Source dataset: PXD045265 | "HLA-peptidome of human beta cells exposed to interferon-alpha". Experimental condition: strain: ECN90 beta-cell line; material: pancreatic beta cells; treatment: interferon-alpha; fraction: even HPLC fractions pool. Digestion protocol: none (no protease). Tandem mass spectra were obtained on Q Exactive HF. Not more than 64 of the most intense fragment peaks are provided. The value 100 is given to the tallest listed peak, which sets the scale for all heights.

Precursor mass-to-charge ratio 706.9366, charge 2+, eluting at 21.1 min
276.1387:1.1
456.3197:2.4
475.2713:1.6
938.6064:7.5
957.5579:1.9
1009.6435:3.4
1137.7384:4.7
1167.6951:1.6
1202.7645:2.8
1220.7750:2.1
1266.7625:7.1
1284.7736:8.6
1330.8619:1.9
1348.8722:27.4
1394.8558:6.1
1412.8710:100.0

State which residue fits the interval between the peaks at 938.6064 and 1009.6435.
For a gap of 71.0371, the match is alanine (A), with residue mass 71.0371.

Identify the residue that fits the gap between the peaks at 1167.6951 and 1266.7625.
The two peaks differ by 99.0674; this matches valine (V), residue mass 99.0684.

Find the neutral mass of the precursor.
1411.859 Da, found by subtracting 1.00728 from the m/z and multiplying the difference by 2.

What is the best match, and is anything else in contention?
#1 KM(ox)KAPEKKPLVK, very strong

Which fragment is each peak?
1412.8710 = prec+, 1284.7736 = y11+, 938.6064 = y8+, 1266.7625 = b11+, 1137.7384 = y10+, 1009.6435 = y9+, 1202.7645 = b11-CH4SO+, 456.3197 = y4+, 1220.7750 = y11-CH4SO+, 957.5579 = b8+, 1167.6951 = b10+, 475.2713 = b4+, 276.1387 = b2+

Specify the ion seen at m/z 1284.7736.
m/z 1284.7736 = y11+; the last 11 residues (MKAPEKKPLVK), charge 1+.